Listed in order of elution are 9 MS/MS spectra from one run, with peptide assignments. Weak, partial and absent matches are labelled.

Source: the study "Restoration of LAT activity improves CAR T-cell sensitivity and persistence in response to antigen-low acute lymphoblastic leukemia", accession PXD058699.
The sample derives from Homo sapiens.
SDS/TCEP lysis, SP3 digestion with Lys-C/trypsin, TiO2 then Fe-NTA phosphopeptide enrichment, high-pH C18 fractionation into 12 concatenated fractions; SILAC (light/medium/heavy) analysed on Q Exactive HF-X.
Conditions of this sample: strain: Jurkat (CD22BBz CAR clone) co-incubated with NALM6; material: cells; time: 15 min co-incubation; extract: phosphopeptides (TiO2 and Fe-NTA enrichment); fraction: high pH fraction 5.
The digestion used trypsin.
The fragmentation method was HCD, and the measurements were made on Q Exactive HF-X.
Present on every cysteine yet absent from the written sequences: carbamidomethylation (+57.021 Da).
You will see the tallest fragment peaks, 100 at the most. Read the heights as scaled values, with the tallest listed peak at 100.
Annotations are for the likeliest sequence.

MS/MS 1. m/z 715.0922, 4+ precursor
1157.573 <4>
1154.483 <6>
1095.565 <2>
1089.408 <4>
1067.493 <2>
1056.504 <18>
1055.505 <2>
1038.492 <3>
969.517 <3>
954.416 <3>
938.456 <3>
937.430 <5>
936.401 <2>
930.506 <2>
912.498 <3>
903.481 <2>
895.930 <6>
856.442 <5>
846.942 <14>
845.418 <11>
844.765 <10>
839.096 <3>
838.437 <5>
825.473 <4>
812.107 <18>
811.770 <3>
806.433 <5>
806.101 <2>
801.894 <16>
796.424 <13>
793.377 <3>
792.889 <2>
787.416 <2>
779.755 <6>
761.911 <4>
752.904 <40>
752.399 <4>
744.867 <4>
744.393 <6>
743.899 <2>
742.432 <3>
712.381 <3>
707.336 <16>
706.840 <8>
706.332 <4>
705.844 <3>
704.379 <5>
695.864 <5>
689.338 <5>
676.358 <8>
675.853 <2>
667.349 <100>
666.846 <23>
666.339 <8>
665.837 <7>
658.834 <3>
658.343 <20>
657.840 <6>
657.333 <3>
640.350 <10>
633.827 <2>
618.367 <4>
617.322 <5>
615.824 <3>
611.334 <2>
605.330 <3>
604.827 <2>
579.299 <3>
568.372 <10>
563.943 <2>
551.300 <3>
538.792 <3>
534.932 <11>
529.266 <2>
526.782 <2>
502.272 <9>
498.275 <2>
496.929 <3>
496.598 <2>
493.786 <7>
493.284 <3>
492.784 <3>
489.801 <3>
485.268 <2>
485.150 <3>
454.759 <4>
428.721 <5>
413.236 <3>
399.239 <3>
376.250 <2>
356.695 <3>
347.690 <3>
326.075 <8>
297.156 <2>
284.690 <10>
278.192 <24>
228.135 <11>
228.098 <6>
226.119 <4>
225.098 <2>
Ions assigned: y4 568.37; y4²⁺ 284.69; y11²⁺ 689.34; y13²⁺ +PQ 801.89; y13³⁺ 534.93; y14²⁺ +S 845.42; y14³⁺ 563.94; y15²⁺ +T 895.93; y22³⁺ 844.77; y22⁴⁺ 633.83; b3 +SGT(+79.97) 326.08; b9 954.42; b10 +I 1067.49; y10-H3PO4²⁺ 604.83; y11-H3PO4²⁺ 640.35; y12-H3PO4²⁺ 704.38; y13-H3PO4²⁺ 752.90; y13-H2O²⁺ 792.89; y13-NH3²⁺ 793.38; y14-H3PO4²⁺ 796.42; y15-H3PO4²⁺ 846.94; y16-H3PO4²⁺ 903.48; b3-H3PO4 228.10; b7-H3PO4 712.38; b7-H3PO4²⁺ 356.70; b9-H3PO4 856.44; b9-H2O 936.40; b9-H3PO4²⁺ 428.72; b10-H3PO4 969.52; b10-H3PO4²⁺ 485.27; b12-H3PO4²⁺ 579.30; int PQA 297.16; y10-H3PO4²⁺ 13C 605.33
Suggested sequence: SGT(+79.97)PPR(+6.02)QGSITSPQANEQSVT(+79.97)PQR(+6.02)R(+6.02) (40%); else SGT(+79.97)PPR(+6.02)QGSITSPQANEQS(+79.97)VTPQR(+6.02)R(+6.02) (20%); else S(+79.97)GTPPR(+6.02)QGSITSPQANEQSVT(+79.97)PQR(+6.02)R(+6.02) (20%); else S(+79.97)GTPPR(+6.02)QGSITSPQANEQS(+79.97)VTPQR(+6.02)R(+6.02) (10%)
Positional isomers that this scan does not fully resolve.
Species: Homo sapiens

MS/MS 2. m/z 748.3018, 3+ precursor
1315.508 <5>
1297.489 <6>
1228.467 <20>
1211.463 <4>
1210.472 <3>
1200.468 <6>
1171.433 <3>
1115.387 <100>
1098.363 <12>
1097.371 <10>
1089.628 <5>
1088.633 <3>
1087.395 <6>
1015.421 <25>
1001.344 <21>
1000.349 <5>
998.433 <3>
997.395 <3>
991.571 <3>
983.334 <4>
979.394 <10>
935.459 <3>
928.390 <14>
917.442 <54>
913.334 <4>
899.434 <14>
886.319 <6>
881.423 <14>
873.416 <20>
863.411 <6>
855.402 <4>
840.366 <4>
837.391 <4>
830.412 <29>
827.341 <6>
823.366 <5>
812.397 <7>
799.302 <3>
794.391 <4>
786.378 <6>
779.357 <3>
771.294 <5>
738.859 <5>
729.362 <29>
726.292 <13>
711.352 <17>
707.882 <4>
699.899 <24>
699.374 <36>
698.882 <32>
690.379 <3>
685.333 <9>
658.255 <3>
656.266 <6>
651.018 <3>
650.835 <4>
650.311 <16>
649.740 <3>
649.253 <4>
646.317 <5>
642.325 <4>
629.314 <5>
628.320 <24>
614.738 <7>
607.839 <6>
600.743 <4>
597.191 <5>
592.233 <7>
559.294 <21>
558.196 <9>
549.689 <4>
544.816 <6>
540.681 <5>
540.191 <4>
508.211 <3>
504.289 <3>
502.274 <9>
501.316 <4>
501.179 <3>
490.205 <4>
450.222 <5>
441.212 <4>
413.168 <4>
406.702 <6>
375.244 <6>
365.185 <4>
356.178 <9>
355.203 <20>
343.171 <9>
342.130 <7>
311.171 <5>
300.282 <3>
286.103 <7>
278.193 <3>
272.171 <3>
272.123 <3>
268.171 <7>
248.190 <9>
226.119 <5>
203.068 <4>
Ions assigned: y2 +SR(+6.02) 268.17; y3 +S 355.20; y4 +F 502.27; y5 +G 559.29; y6 +S(+79.97) 726.29; y7 +T 827.34; y8 +T 928.39; y9 +S 1015.42; y9²⁺ 508.21; b2 +DS 203.07; b6 656.27; b7 +D 771.29; b8 +D 886.32; b9 +D 1001.34; b9²⁺ 501.18; b10 +N 1115.39; b10²⁺ 558.20; b11 +I 1228.47; b11²⁺ 614.74; b12 +S 1315.51; b12²⁺ 658.26; y6-H3PO4 628.32; y7-H3PO4 729.36; y7-H3PO4²⁺ 365.19; y8-H3PO4 830.41; y9-H3PO4 917.44; y9-H2O 997.40; b3-H2O 286.10; b9-H2O 983.33; b10-H2O 1097.37; b10-NH3 1098.36; b10-NH3²⁺ 549.69; b11-H2O 1210.47; b11-NH3 1211.46; b12-H2O 1297.49; b12-H2O²⁺ 649.25; b12-NH3²⁺ 649.74; a10 1087.40
Suggested sequence: DSTSQHDDDNISTTS(+79.97)GFSSR(+6.02) (98%)
Chemical formula: C78[13C]6H130N27O43P
Species: Homo sapiens

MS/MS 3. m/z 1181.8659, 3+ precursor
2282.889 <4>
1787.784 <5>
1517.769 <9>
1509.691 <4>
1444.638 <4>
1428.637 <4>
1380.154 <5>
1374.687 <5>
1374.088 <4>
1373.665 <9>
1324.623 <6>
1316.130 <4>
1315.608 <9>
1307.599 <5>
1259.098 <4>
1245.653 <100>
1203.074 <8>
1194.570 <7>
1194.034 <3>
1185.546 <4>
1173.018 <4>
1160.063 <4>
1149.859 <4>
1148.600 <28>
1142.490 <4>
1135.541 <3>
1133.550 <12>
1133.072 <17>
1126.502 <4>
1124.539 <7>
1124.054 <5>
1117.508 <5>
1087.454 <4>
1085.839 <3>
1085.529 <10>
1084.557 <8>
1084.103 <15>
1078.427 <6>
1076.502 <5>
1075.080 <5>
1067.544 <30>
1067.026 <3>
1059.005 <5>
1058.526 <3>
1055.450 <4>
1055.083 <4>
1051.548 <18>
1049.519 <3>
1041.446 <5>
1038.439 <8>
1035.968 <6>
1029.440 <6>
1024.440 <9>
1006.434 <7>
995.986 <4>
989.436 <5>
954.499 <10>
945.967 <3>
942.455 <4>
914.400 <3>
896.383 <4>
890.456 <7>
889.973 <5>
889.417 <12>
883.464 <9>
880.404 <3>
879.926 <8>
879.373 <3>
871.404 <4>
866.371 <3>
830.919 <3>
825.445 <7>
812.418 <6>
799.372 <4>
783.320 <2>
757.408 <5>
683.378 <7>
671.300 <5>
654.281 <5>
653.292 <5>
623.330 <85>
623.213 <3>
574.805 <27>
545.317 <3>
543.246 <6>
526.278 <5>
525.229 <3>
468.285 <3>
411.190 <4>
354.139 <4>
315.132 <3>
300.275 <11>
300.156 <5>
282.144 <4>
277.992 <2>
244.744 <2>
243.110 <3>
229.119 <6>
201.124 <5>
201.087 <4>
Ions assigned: y4 468.29; y6 +SQ 683.38; y7 +E 812.42; y8 +A 883.46; y9 +A 954.50; y10 +P 1051.55; y10²⁺ 526.28; y11 +P 1148.60; y11²⁺ 574.81; y12 +P 1245.65; y12²⁺ 623.33; y15 +GSQ 1517.77; y16²⁺ +K(+4.03) 825.45; y17²⁺ +E 889.97; y20²⁺ +PEE 1067.54; b2 +EV 229.12; b3 +A 300.16; b5 +EN 543.25; b6 +Q 671.30; y18-NH3²⁺ 945.97; y20-H2O²⁺ 1058.53; y23-H3PO4²⁺ 1203.07; y26-NH3²⁺ 1428.64; b3-H2O 282.14; b4-H2O 411.19; b5-H2O 525.23; b6-H2O 653.29; b6-NH3 654.28; b8-NH3 896.38; b9-NH3 1024.44; a2 201.12; int AE 201.09; int NQ 243.11; int AEN 315.13
Suggested sequence: EVAENQQNQSS(+79.97)DPEEEK(+4.03)GSQPPPAAESQSSLR(+6.02) (60%); else EVAENQQNQS(+79.97)SDPEEEK(+4.03)GSQPPPAAESQSSLR(+6.02) (35%)
Positional isomers that this scan does not fully resolve.
Species: Homo sapiens

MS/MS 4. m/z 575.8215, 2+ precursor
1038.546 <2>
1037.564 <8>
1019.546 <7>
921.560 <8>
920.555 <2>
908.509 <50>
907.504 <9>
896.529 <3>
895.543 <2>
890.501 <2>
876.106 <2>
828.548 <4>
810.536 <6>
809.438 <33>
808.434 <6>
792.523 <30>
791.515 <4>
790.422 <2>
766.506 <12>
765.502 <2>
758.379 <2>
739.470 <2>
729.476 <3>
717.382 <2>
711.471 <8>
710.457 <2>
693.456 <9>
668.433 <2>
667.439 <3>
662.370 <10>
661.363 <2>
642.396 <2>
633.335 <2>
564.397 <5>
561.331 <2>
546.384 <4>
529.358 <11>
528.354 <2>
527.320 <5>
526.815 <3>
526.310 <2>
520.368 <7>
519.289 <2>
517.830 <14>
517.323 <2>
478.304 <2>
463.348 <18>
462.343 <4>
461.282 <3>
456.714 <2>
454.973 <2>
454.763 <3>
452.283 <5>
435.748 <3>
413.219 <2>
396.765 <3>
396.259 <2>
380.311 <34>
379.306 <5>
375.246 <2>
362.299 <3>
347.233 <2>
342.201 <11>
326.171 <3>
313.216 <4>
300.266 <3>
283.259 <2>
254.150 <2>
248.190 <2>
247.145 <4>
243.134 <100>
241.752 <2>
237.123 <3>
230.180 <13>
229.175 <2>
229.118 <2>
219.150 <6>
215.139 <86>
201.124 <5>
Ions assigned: y2 +K(+4.03)K(+4.03) 283.26; y3 +P 380.31; y4 +T(+79.97) 561.33; y5 +T 662.37; y6 +F 809.44; y7 +V 908.51; y7²⁺ 454.76; y8 +E 1037.56; y8²⁺ 519.29; b2 +LE 243.13; b3 +V 342.20; y3-H2O 362.30; y4-H3PO4 463.35; y5-H3PO4 564.40; y6-H3PO4 711.47; y7-H3PO4 810.54; y7-H2O 890.50; y8-H2O 1019.55; a2 215.14; int EV-CO 201.12; int VF-CO 219.15; int EV 229.12; int PK(+4.03) 230.18; int VF 247.15
Suggested sequence: LEVFTT(+79.97)PK(+4.03)K(+4.03) (99%)
Chemical formula: C50H76[2H]8N11O17P
Species: Homo sapiens

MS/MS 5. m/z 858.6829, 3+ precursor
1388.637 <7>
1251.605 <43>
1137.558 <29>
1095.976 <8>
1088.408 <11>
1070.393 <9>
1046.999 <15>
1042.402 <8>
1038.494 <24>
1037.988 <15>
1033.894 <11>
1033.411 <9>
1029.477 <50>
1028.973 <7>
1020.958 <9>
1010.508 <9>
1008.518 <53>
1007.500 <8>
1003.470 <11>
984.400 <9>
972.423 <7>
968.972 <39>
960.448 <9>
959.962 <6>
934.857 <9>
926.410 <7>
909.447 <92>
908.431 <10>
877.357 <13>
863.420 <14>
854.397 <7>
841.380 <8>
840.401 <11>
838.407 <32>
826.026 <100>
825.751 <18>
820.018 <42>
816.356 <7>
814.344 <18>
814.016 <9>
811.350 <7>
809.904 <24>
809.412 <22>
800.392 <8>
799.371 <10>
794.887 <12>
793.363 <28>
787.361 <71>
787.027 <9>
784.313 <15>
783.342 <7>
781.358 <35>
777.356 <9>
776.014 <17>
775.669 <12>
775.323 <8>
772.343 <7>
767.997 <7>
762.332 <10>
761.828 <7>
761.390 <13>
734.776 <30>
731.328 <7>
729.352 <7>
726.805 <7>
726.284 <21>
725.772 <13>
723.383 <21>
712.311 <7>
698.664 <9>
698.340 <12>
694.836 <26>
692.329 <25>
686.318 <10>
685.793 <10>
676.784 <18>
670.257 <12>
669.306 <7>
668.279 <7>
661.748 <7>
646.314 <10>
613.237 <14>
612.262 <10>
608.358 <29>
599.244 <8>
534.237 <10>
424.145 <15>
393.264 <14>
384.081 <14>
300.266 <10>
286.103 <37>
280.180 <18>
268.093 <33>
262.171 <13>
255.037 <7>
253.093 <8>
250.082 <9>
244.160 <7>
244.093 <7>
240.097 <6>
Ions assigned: y2 +EK(+4.03) 280.18; y3 +L 393.26; y5 +SQ 608.36; y6 +D 723.38; y7 +D 838.41; y8 +A 909.45; y9 +V 1008.52; y10 +E 1137.56; y11 +N 1251.61; y12²⁺ +H 694.84; y14²⁺ +SL 794.89; y15²⁺ +H 863.42; y17²⁺ +PN 968.97; y19²⁺ +SS(+79.97) 1095.98; b2 +SS(+79.97) 255.04; b3 +E 384.08; y2-H2O 262.17; y12-NH3²⁺ 686.32; y17-H2O²⁺ 959.96; y17-NH3²⁺ 960.45; y18-H3PO4²⁺ 1003.47; y19-H3PO4²⁺ 1047.00; b3-H3PO4 286.10; b10-H3PO4 1088.41; b11-H3PO4²⁺ 613.24; b12-H3PO4²⁺ 670.26; b13-H3PO4²⁺ 734.78; b14-H3PO4²⁺ 784.31; b16-H3PO4²⁺ 877.36; b17-H3PO4²⁺ 934.86; b19-H3PO4²⁺ 1042.40; parent-H3PO4³⁺ 826.03; int NE 244.09
Suggested sequence: SS(+79.97)ESS(+79.97)PNHSLHNEVADDSQLEK(+4.03) (55%); else S(+79.97)SESS(+79.97)PNHSLHNEVADDSQLEK(+4.03) (35%); else SS(+79.97)ES(+79.97)SPNHSLHNEVADDSQLEK(+4.03) (5%)
Positional isomers that this scan does not fully resolve.
Species: Homo sapiens

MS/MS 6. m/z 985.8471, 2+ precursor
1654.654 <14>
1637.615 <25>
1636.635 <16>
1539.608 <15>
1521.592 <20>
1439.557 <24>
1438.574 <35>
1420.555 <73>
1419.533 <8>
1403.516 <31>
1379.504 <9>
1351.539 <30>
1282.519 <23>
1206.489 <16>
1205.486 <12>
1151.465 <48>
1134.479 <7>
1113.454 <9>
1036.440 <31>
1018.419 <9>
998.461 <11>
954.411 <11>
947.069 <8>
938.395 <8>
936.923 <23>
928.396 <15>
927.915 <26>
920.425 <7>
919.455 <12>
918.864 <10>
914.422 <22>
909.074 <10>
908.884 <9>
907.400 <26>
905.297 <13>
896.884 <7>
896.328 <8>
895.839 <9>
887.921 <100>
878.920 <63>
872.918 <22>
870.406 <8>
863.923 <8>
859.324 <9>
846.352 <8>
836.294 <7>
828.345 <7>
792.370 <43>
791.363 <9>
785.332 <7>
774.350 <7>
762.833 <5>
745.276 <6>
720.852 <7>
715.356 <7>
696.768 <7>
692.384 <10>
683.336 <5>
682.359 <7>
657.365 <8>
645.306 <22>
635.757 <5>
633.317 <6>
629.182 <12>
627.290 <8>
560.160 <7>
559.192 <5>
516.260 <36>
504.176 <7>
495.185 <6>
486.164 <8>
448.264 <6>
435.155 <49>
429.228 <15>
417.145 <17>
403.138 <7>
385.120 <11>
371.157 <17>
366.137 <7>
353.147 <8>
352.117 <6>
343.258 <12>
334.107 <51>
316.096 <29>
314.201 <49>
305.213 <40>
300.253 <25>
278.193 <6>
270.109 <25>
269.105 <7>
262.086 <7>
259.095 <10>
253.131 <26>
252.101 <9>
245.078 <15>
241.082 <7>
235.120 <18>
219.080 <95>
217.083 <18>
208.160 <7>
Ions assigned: y2 +YK(+4.03) 314.20; y3 +D 429.23; y4 +S 516.26; y5 +E 645.31; y6 +F 792.37; y7 +D 907.40; y8 +E 1036.44; y9 +D 1151.47; y10 +M 1282.52; b2 +M(+15.99)A 219.08; b3 +D 334.11; b4 +T 435.16; y5-H2O 627.29; y11-H3PO4 1351.54; y12-H3PO4 1438.57; y13-H3PO4 1539.61; b3-CH4SO 270.11; b3-H2O 316.10; b4-CH4SO 371.16; b4-H2O 417.15; b5-H2O 504.18
Suggested sequence: M(+15.99)ADTSS(+79.97)MDEDFESDYK(+4.03) (90%); else M(+15.99)ADTS(+79.97)SMDEDFESDYK(+4.03) (10%)
Positional isomers that this scan does not fully resolve.
Chemical formula: C76H108[2H]4N17O38PS2
Species: Homo sapiens

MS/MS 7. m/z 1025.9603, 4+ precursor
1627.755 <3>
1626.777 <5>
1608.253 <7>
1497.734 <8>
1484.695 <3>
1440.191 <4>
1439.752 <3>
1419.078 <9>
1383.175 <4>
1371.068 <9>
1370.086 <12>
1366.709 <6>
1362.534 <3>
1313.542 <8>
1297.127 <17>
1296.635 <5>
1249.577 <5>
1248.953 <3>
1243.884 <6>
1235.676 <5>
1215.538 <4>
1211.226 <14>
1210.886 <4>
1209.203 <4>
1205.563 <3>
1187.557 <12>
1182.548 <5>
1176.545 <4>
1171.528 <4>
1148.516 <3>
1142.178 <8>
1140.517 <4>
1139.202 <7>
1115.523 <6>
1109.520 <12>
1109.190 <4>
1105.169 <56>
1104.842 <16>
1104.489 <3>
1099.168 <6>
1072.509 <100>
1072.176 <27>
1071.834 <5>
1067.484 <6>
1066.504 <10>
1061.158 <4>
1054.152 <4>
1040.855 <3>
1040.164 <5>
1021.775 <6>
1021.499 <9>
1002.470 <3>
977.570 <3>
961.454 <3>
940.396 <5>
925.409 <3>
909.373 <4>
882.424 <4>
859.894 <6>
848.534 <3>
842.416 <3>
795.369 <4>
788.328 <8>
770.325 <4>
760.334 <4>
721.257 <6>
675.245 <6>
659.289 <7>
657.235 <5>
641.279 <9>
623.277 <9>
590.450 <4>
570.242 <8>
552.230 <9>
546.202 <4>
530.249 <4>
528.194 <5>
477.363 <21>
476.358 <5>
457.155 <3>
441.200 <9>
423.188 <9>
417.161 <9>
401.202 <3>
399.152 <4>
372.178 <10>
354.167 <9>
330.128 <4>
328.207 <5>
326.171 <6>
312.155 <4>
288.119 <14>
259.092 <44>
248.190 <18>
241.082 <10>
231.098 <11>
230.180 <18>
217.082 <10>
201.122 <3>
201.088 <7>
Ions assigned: y2 +PK(+4.03) 248.19; y4 +PK(+4.03) 477.36; y5 +I 590.45; y7 +EE 848.53; y8 +E 977.57; y10 +EE 1235.68; y11 +M 1366.71; y12 +M 1497.73; y13 +E 1626.78; y14²⁺ +H 882.42; y16²⁺ +SA 961.45; y20²⁺ 1187.56; y22²⁺ +GR(+6.02) 1297.13; y24²⁺ +GD 1383.18; y30³⁺ 1105.17; y34³⁺ 1243.88; b2 +EE 259.09; b3 +I 372.18; b6 +SEA 659.29; b7 +E 788.33; y2-H2O 230.18; y30-H3PO4²⁺ 1608.25; b2-H2O 241.08; b3-H2O 354.17; b4-H2O 441.20; b5-H2O 570.24; b6-H2O 641.28; b7-H2O 770.33; a2 231.10; a7 760.33; int SEA 288.12; int EAE 330.13; int ISEA 401.20; int SEAE 417.16
Suggested sequence: EEISEAEPGGGS(+79.97)LGDGR(+6.02)PPEESAHEMMEEEEEIPK(+4.03)PK(+4.03) (99%)
Chemical formula: C160[13C]6H253[2H]8N44O70PS2
Species: Homo sapiens

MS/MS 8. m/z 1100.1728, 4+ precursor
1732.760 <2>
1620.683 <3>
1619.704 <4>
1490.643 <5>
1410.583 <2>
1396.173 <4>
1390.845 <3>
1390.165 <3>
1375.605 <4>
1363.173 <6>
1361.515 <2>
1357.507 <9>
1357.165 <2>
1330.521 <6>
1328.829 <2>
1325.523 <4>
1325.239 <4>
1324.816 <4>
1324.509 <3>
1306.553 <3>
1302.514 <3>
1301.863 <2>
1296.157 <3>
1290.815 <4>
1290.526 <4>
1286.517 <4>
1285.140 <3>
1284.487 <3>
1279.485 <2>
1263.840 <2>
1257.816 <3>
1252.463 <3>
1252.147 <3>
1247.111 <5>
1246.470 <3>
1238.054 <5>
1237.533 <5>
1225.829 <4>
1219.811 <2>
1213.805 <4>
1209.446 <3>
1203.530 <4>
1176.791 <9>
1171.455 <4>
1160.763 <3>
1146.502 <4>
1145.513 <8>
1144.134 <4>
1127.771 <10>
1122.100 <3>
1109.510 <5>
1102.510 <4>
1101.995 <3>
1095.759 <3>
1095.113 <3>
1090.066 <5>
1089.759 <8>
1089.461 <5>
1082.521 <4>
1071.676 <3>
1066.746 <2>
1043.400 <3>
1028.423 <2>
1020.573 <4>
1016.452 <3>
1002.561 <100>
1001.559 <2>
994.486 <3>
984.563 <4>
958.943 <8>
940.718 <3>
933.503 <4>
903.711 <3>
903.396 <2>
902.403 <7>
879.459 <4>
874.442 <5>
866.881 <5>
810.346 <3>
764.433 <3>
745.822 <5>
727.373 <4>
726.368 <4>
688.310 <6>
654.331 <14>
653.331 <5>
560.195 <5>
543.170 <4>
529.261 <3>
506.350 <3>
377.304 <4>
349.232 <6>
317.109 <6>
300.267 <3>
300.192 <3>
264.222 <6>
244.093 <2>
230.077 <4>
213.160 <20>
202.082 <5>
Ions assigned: y2 +LK(+4.03) 264.22; y3 +L 377.30; y4 +E 506.35; y6 +EE 764.43; y7 +D 879.46; y8 +D 994.49; y9 +D 1109.51; y11 +HE 1375.61; y11²⁺ 688.31; y12 +D 1490.64; y12²⁺ 745.82; y13 +E 1619.70; y13²⁺ 810.35; y14 +L 1732.76; y14²⁺ 866.88; y15²⁺ +A 902.40; y16²⁺ +L 958.94; y17²⁺ +D 1016.45; y19²⁺ +GN 1102.00; y20²⁺ +S 1145.51; y22²⁺ +S(+79.97)D 1286.52; y23³⁺ +H 903.71; y28³⁺ 1122.10; y30³⁺ +FD 1209.45; y31³⁺ +E 1252.46; y33³⁺ +DN 1328.83; b2 +LV 213.16; b3 +S 300.19; b5 +ND 529.26; y22-H3PO4²⁺ 1237.53; y24-H2O²⁺ 1410.58; b23-H3PO4²⁺ 1284.49; int SND 317.11
Suggested sequence: LVSNDNEFDS(+79.97)DEDEHS(+79.97)DSGNDLALEDHEDDDEEELLK(+4.03) (85%); else LVSNDNEFDS(+79.97)DEDEHSDS(+79.97)GNDLALEDHEDDDEEELLK(+4.03) (10%)
Positional isomers that this scan does not fully resolve.
Chemical formula: C171H251[2H]4N45O87P2
Species: Homo sapiens

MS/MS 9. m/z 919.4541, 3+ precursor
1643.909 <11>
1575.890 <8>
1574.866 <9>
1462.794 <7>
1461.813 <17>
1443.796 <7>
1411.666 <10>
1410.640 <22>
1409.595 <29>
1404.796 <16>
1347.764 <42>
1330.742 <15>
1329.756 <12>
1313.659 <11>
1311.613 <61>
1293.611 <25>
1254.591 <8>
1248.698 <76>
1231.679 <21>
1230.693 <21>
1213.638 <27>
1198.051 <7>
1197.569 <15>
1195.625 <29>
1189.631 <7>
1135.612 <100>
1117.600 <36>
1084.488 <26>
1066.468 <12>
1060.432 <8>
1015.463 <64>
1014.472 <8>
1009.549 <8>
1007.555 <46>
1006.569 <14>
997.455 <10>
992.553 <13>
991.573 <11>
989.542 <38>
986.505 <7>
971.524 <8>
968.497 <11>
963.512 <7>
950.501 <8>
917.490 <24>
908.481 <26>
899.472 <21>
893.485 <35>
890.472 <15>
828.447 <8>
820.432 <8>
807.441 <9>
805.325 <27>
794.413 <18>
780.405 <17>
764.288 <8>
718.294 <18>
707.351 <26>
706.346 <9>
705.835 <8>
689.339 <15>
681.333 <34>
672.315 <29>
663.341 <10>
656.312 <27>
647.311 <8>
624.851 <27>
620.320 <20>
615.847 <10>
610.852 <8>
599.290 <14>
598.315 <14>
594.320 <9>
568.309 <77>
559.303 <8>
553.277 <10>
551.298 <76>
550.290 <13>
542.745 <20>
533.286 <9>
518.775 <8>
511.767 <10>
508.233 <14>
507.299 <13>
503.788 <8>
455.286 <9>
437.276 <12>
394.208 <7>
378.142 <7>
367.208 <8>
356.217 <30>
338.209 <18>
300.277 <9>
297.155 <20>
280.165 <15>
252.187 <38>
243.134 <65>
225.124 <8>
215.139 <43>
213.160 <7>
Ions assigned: y2 +TK(+4.03) 252.19; y3 +D 367.21; y5 +PS 551.30; y6 +S(+79.97) 718.29; y7 +S 805.33; y9 +PL 1015.46; y9²⁺ 508.23; y13 1409.60; b2 +EL 243.13; b3 +L 356.22; b4 +V 455.29; b7 +SQH 807.44; b8 +T 908.48; b9 +V 1007.56; b10 +Q 1135.61; b10²⁺ 568.31; b11 +L 1248.70; b11²⁺ 624.85; b12 +V 1347.76; b13 +G 1404.80; b14 +G 1461.81; b15 +L 1574.87; y5-H2O 533.29; y6-H3PO4 620.32; y7-H3PO4 707.35; y8-H3PO4 820.43; y9-H3PO4 917.49; y9-H2O 997.46; y10-H3PO4 1084.49; y10-H3PO4²⁺ 542.75; y11-H3PO4 1197.57; y11-H3PO4²⁺ 599.29; y12-H3PO4 1254.59; y13-H3PO4 1311.61; y13-H3PO4²⁺ 656.31; y14-H3PO4²⁺ 705.84; b2-H2O 225.12; b3-H2O 338.21; b4-H2O 437.28; b8-H2O 890.47; b9-H2O 989.54; b10-H2O 1117.60; b10-H2O²⁺ 559.30; b11-H2O 1230.69; b11-NH3 1231.68; b11-H2O²⁺ 615.85; b12-H2O 1329.76; b12-NH3 1330.74; b14-H2O 1443.80; b16-H3PO4 1643.91; a2 215.14; int LV 213.16; int LS(+79.97)P 378.14
Suggested sequence: ELLVSQHTVQLVGGLS(+79.97)PLSS(+79.97)PSDTK(+4.03) (98%)
Chemical formula: C113H188[2H]4N30O45P2
Species: Homo sapiens